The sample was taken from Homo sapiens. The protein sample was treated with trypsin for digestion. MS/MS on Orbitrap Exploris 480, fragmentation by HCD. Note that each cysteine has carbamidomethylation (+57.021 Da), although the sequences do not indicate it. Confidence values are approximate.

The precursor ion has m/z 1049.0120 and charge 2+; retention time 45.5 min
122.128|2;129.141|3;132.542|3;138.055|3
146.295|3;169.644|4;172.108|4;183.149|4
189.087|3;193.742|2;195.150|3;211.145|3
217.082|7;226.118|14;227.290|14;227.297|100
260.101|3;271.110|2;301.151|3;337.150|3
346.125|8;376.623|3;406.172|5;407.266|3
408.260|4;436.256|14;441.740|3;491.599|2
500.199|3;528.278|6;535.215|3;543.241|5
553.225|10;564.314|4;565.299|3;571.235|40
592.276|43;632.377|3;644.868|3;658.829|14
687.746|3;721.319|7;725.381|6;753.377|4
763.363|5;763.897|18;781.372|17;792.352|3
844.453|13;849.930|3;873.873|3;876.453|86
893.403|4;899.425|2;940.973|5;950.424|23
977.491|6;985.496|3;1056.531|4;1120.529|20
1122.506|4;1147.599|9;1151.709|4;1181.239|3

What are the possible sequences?
SEEPGAPLPVAVGTAEPGGSM(+15.99)K, high, 99%

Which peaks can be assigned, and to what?
183.149  internal-PL-CO
189.087  a2
211.145  internal-PL
217.082  b2
226.118  internal-PGA
346.125  b3
407.266  internal-PLPV
436.256  internal-PGAPL
500.199  b5
528.278  y6-CH4SO
543.241  a6
553.225  b6-H2O
571.235  b6
592.276  y6
658.829  y14++
721.319  y7
753.377  a8
763.363  b8-H2O
763.897  y16++
781.372  b8
792.352  y8
844.453  y19-CH4SO++
876.453  y19++
893.403  y9
940.973  y20++
950.424  y10
977.491  b10
985.496  y11-CH4SO
1056.531  y12-CH4SO
1120.529  y12
1147.599  b12

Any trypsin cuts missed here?
None were missed.

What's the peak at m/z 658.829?
m/z 658.829 is assigned as y14++, that is, the last 14 residues (PVAVGTAEPGGSMK), charge 2+.

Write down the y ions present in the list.
y6, y7, y8, y9, y10, y12, y14, y16, y19 and y20.